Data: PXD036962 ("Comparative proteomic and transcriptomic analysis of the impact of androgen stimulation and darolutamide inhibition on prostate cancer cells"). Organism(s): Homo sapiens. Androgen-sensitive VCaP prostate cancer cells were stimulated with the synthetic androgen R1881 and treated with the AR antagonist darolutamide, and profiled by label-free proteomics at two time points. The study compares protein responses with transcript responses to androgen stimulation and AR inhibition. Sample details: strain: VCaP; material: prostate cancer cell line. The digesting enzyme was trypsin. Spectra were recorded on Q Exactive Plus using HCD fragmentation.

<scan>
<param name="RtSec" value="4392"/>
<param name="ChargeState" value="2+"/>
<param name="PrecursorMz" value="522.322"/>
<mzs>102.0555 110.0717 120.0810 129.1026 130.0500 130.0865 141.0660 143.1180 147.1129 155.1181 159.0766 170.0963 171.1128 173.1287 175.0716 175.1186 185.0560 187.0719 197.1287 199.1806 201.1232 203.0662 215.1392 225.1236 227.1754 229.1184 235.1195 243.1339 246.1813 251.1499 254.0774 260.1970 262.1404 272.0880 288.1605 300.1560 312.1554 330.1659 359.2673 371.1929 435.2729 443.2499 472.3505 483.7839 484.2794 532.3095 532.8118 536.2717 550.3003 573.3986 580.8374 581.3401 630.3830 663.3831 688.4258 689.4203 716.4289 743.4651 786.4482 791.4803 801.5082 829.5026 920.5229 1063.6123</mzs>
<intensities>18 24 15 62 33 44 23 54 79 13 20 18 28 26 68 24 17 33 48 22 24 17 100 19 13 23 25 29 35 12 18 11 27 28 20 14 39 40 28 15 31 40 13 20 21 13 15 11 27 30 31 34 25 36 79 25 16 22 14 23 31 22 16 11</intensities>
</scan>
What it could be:
  ELIDTILVK [99%]
PTMs: none
Calculated monoisotopic mass: 1042.6274 Da
Share of listed intensity explained: 38%
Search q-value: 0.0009
Observed mass: 1042.629 Da
Ion assignments:
a1 102.0555
y1-H2O 129.1026
y1-NH3 130.0865
y1 147.1129
a2 215.1392
b2-H2O 225.1236
b2 243.1339
y2 246.1813
int IDT-H2O 312.1554
int IDT 330.1659
y3 359.2673
int LIDT 443.2499
y4 472.3505
y5 573.3986
y6 688.4258
y7 801.5082